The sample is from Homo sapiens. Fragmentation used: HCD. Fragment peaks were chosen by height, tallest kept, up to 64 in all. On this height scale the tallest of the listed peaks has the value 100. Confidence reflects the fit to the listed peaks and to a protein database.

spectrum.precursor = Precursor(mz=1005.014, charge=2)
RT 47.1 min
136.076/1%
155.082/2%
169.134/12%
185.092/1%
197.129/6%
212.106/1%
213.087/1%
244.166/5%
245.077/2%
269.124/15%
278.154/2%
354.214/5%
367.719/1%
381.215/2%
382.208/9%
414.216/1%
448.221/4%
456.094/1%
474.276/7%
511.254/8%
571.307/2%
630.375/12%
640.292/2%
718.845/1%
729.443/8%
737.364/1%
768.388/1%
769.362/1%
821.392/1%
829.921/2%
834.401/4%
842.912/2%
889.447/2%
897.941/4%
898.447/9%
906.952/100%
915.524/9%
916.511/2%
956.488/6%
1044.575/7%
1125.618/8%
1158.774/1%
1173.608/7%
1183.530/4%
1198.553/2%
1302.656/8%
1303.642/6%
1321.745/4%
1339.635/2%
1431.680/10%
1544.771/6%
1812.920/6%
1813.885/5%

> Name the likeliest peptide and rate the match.
PVPGNLEEEEWVRPVMK
Reliability: 99%
Close rivals: none in contention

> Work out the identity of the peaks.
y2 at 278.154, y4 at 474.276, y5 at 630.375, y6 at 729.443, y7 at 915.524, y8 at 1044.575, y9 at 1173.608, y10 at 1302.656, y11 at 1431.680, y12 at 1544.771, y13^2 at 829.921, y15 at 1812.920, y15^2 at 906.952, y16^2 at 956.488, b2 at 197.129, b13^2 at 768.388, y13-NH3^2 at 821.392, y15-H2O^2 at 897.941, y15-NH3^2 at 898.447, b5-NH3 at 448.221, a2 at 169.134, int. PG at 155.082, int. PGN at 269.124, int. PGNL at 382.208, int. PGNLE at 511.254, int. PGNLEE at 640.292

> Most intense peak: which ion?
The annotation at m/z 906.952 is y15^2, which stands for the last 15 residues (PGNLEEEEWVRPVMK), charge 2+.

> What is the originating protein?
SWI/SNF complex subunit SMARCC2 (SMARCC2, Q8TAQ2), residues 180 to 196.

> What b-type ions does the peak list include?
b2 and b13.